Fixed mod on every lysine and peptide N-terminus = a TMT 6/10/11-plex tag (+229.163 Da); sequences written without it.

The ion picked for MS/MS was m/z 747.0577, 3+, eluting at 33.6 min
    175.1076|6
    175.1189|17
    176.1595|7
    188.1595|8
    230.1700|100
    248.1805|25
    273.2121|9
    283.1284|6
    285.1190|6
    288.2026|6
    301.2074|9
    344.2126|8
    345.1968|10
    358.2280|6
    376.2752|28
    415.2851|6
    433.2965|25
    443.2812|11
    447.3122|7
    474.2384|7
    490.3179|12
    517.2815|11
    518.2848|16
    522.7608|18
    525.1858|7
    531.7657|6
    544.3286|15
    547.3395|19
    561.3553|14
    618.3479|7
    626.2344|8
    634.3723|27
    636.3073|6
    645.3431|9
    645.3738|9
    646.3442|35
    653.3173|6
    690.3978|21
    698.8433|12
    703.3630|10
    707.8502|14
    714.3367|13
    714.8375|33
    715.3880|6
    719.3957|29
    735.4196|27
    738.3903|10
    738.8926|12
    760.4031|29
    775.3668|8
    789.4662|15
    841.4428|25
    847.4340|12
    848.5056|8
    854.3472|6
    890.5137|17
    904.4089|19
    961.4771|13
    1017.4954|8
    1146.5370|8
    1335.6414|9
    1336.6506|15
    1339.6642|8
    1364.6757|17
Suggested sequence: NVTTDSNTANGSLTSNGK [99%]
Modified residues: only the fixed ones; Precursor mass error: +0.9 ppm; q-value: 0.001; Protein match: SAXO downstream of blistered (Sdb, A1Z9M5); Position in protein: 3793-3810; Neutral mass: 2238.151 Da
Peak annotations: 230.1700 tag ion; 344.2126 b1+; 376.2752 y1+; 415.2851 a2+; 433.2965 y2+; 443.2812 b2+; 544.3286 b3+; 547.3395 y3+; 634.3723 y4+; 645.3738 b4+; 735.4196 y5+; 760.4031 b5+; 847.4340 b6+; 848.5056 y6+; 961.4771 b7+

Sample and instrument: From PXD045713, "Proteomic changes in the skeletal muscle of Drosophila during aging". The sample material stems from Drosophila melanogaster. Sample conditions: run type: fraction series; strain: w1118; material: thorax (skeletal muscle), male; mixed conditions: age 1 week and 8 weeks; fraction: 12. The digest was prepared with trypsin. The fragmentation method was HCD, and the measurements were made on Orbitrap Fusion.